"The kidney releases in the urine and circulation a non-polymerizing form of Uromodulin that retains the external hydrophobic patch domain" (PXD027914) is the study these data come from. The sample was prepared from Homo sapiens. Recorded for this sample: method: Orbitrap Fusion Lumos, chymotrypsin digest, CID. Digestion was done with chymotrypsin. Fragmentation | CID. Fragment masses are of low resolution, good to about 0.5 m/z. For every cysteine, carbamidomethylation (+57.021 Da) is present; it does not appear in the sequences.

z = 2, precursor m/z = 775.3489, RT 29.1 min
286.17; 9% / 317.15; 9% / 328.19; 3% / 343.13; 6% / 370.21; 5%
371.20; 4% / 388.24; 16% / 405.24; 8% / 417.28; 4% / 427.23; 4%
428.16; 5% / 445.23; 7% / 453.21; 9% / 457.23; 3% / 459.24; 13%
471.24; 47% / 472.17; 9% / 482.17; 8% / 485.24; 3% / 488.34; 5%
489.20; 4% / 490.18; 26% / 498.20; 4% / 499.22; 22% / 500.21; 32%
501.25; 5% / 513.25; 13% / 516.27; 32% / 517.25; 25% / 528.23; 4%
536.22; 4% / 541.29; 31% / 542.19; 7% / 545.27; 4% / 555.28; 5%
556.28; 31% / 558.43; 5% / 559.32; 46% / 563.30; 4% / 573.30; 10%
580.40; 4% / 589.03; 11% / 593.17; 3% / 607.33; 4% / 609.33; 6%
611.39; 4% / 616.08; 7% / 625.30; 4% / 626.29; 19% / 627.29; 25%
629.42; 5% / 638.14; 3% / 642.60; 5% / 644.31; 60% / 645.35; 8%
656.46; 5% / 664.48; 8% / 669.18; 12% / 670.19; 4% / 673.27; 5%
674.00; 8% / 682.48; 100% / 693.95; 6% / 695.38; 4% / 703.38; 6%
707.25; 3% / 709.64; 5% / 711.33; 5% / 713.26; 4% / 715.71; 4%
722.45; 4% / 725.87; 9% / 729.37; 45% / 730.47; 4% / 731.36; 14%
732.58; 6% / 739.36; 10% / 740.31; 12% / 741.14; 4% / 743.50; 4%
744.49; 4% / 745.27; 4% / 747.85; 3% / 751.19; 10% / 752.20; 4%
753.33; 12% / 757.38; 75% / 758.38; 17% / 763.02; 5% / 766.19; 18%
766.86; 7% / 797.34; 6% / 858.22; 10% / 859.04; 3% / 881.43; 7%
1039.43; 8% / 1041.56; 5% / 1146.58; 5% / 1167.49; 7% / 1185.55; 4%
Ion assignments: b6-H2O+ 607.33, b6+ 625.30, y5+ 669.18, y5+ iso1 670.19, y12++ 682.48, y13++ 725.87, y6+ 740.31, y6+ iso1 741.14, b7+ 753.33, precursor-H2O++ 766.19, y7+ 797.34, b9+ 881.43, y9+ 1039.43, b10+ 1041.56, b12+ 1185.55
Ranked matches:
* VSPVKNQGACGSCW | firm
Modified residues: only the fixed ones; Molecular formula: C64H100N20O21S2; Mass error: +1.2 ppm; Bonds covered: 9 of 13; Protein match: Pro-cathepsin H (CTSH, P09668); Position in protein: 129-142